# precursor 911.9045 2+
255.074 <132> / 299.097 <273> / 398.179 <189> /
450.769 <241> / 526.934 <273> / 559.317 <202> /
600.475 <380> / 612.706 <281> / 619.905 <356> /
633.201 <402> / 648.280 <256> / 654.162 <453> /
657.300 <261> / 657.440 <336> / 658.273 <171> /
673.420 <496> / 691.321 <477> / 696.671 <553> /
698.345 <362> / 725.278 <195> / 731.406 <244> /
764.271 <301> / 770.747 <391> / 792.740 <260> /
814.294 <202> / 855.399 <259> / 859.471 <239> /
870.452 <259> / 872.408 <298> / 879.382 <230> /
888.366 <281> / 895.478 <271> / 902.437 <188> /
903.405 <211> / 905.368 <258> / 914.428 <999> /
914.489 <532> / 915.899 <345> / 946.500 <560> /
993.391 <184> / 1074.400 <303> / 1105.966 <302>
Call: SNNTDESESQTAGEVVR, highly likely
Modified residues: none; Precursor mass error: -1.8 ppm; Intensity explained: 15%; Backbone bonds with an ion: 4 of 16; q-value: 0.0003; Residues the ladder does not order: S1-E8, T11-A12, G13-R17
Assignments:
ion	m/z
y9	946.500
b10-H2O	1074.400
b3-NH3	299.097
y7	731.406
y8	859.471
precursor-NH3(2+)	903.405
y5	559.317

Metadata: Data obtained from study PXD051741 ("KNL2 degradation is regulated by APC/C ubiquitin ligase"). The sample was sourced from Arabidopsis thaliana. Conditions of this sample: extract: IgG bead affinity purification, in-gel tryptic digest. Cleavage enzyme: trypsin. Spectra were acquired on maXis.